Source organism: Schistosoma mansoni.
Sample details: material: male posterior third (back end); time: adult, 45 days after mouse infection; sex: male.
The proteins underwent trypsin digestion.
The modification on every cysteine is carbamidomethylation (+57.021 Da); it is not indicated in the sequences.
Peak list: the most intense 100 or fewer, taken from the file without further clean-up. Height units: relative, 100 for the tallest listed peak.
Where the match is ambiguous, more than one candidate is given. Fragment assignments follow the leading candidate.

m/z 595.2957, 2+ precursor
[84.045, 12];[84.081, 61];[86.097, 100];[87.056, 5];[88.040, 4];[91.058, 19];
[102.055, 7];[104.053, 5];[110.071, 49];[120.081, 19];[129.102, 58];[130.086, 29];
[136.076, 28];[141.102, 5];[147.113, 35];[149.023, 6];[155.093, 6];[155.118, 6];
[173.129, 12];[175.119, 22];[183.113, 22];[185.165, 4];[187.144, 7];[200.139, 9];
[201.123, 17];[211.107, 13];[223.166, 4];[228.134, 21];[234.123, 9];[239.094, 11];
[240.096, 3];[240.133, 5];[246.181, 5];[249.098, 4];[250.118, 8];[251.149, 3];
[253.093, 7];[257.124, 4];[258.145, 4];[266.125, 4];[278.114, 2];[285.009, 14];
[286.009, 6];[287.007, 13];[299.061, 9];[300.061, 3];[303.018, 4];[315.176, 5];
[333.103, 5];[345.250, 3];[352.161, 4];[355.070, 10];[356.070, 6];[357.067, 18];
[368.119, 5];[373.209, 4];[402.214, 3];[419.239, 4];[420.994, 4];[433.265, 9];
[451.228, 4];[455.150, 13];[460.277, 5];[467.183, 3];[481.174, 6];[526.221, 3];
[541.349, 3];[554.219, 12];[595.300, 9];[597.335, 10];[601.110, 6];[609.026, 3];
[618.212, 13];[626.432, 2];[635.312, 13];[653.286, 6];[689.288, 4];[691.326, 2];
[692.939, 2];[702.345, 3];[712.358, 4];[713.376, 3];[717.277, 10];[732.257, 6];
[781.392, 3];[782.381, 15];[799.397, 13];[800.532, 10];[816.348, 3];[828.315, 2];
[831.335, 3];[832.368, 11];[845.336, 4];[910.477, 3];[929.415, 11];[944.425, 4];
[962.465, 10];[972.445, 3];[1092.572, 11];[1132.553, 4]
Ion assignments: imm K-NH3 = 84.08, imm L/I = 86.10, imm N = 87.06, imm D = 88.04, imm H = 110.07, y1-H2O = 129.10, y1-NH3 = 130.09, imm Y = 136.08, y1 = 147.11, a2 = 200.14, b2-NH3 = 211.11, b2 = 228.13, y2 = 246.18, y3 = 345.25, internal HDV = 352.16, internal DHD = 368.12, internal HDVV = 451.23, internal SDHD = 455.15, y4 = 460.28, p++ = 595.30, y5 = 597.34, y6 = 712.36, y7-H2O = 781.39, y7-NH3 = 782.38, y7 = 799.40, b7-NH3 = 828.32, b7 = 845.34, b8 = 944.43, y8 = 962.47
Possible peptides:
* LNYSDHDVVK - almost certain, 99%
Modified residues: none
Formula: C52H80N14O18
Theoretical neutral mass: 1188.5775 Da
Error: -0.5 ppm
Matched intensity: 51%